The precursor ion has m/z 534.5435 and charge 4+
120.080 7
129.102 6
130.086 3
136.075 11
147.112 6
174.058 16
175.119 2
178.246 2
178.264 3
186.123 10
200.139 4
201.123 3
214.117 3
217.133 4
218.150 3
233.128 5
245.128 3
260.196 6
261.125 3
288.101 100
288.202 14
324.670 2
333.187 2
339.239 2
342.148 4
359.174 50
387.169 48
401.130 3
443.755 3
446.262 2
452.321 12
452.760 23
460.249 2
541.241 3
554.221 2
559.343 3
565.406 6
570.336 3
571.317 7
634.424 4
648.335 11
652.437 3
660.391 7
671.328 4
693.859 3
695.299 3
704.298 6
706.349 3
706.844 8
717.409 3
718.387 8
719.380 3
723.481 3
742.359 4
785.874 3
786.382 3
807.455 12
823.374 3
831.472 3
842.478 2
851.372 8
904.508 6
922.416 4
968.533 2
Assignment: KPILISAAEEDHIFPAN[Deamidated]LR
Probability: 98%
Alternatives: none
Mods: deamidation on N17; Formula: C97H155N25O29; Calculated mass: 2134.1423 Da; Bonds covered: 12 of 18; Observed mass: 2134.145 Da
Peak labels:
175.12 → y1 +R
288.20 → y2 +L
571.32 → y5 +PAN[Deamidated]
718.39 → y6 +F
831.47 → y7 +I
968.53 → y8 +H
671.33 → y11^2 +EED
706.84 → y12^2 +A
742.36 → y13^2 +A
785.87 → y14^2 +S
339.24 → b3 +KPI
452.32 → b4 +L
565.41 → b5 +I
652.44 → b6 +S
723.48 → b7 +A
218.15 → b4-NH3^2
634.42 → b6-H2O
120.08 → immonium F
786.38 → y14^2 isotope

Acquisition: Experimental condition: organism: Saccharomyces cerevisiae. Cleavage enzyme: trypsin. Fragmentation mode: HCD.